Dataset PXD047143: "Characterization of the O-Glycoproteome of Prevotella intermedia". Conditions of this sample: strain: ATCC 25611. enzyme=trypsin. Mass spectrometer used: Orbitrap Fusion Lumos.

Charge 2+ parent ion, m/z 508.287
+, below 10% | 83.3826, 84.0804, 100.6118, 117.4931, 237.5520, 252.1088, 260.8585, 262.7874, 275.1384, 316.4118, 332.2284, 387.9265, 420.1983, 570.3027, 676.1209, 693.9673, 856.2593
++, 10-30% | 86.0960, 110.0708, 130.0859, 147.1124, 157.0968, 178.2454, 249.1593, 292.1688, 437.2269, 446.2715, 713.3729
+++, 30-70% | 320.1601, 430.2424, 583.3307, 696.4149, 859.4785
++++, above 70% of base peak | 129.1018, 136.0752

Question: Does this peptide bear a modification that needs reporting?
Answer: No modification to report.

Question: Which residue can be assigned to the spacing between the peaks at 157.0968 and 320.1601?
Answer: The residue matching the gap of 163.0633 is tyrosine (Y), residue mass 163.0633.

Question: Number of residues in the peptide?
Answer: 9 amino acid residues.

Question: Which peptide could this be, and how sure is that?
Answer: GVYIHNGKK
Conf.: secure, 99%
Alternatives: none found

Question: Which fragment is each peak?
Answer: 129.1018 = a2; 136.0752 = imm. Y; 583.3307 = y5; 430.2424 = y7^2; 859.4785 = y7; 696.4149 = y6; 320.1601 = b3; 446.2715 = y4; 147.1124 = y1; 157.0968 = b2; 292.1688 = y5^2; 130.0859 = y1-NH3; 437.2269 = int. HNGK; 110.0708 = imm. H; 86.0960 = imm. L/I; 252.1088 = int. HN; 332.2284 = y3; 84.0804 = imm. K-NH3; 570.3027 = b5